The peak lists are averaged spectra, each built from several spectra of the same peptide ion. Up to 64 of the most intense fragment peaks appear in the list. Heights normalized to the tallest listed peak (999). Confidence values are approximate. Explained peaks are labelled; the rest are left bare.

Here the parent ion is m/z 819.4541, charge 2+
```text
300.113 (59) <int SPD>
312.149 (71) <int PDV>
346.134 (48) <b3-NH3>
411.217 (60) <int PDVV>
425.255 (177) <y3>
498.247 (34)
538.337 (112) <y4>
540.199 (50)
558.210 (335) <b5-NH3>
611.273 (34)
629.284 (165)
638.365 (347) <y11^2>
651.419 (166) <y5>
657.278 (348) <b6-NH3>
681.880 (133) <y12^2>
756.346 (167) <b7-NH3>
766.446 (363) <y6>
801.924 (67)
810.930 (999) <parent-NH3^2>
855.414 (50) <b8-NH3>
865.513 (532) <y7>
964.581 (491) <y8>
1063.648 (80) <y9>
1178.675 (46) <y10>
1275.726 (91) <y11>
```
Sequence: QFSPDVVVDLIHLR (prob. 99%)
Formula: C75H120N20O21; Monoisotopic mass: 1636.8937 Da; Explained intensity: 93%; Stretches of unproven order: Q1-F2, H12-R14

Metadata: The material is from Zea mays. Ion dissociation was performed by CID.